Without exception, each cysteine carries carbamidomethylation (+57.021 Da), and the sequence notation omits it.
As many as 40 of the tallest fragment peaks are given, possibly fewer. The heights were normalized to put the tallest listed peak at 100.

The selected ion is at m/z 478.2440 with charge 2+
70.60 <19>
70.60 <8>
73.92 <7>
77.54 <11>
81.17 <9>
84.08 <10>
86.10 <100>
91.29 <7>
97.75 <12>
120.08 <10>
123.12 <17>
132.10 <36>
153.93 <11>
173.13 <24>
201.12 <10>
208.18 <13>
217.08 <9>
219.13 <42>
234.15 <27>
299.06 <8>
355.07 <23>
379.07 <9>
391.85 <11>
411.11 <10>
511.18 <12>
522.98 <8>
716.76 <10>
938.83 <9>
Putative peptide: SEFM(+15.99)IISI, 0.98
Monoisotopic mass: 954.4732 Da | Explained intensity: 45% | Bond coverage: 4 of 7 | Protein: OmpA/MotB domain protein (Fjoh_3950, A5FCV5) | Location: 646-653 | Species: Flavobacterium johnsoniae | Order not fixed by the main ion series: S1-E2, F3-M4
Peak annotations: 86.10 (immonium L/I) | 120.08 (immonium F) | 132.10 (y1) | 201.12 (y2-H2O) | 217.08 (b2) | 219.13 (y2) | 511.18 (b4)

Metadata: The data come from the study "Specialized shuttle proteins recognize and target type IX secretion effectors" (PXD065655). The sample derives from Flavobacterium johnsoniae. Recorded for this sample: strain: CJ1827 (streptomycin-resistant derivative of ATCC 17061); material: cell lysate; medium: Casitone Yeast Extract (CYE); extract: anti-GFP co-immunoprecipitation after DSSO cross-linking. The peptides come from proteins digested with trypsin. Source instrument: Q Exactive Plus. The software merged each recognised isotope cluster into one peak at charge 1.